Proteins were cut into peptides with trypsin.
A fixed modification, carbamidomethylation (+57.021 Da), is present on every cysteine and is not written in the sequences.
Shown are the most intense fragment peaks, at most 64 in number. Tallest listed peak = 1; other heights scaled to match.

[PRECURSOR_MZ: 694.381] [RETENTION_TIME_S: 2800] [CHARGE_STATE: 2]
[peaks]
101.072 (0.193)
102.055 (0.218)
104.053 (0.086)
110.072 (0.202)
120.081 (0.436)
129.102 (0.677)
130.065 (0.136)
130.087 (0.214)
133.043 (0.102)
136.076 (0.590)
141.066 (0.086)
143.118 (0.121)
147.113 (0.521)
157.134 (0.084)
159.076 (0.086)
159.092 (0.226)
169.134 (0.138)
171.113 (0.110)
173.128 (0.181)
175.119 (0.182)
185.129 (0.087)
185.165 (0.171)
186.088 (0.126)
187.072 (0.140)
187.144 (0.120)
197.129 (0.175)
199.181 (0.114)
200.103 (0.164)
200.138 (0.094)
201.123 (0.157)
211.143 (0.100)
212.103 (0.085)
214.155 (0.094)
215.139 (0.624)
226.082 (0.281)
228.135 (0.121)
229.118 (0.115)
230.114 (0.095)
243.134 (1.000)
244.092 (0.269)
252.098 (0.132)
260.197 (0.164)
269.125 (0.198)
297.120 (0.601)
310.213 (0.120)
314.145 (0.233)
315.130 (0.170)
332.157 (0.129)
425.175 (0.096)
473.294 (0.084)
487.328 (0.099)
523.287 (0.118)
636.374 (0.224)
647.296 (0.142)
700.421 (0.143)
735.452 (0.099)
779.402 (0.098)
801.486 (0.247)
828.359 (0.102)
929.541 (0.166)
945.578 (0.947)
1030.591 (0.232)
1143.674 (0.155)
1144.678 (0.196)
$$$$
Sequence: ENAQPLVLNYVK (confidence 99%)
Modifications: none; Explained intensity: 43%; Bonds covered: 7 of 11; Neutral mass: 1386.747 Da
Peak identities: 101.072 immonium Q, 102.055 a(1), 129.102 y(1)-H2O, 130.087 y(1)-NH3, 136.076 immonium Y, 147.113 y(1), 226.082 b(2)-H2O, 244.092 b(2), 297.120 b(3)-H2O, 310.213 internal-PLV, 314.145 internal-NAQ, 315.130 b(3), 425.175 b(4)-H2O, 473.294 y(8)++, 523.287 y(4), 636.374 y(5), 735.452 y(6), 945.578 y(8), 1144.678 y(10)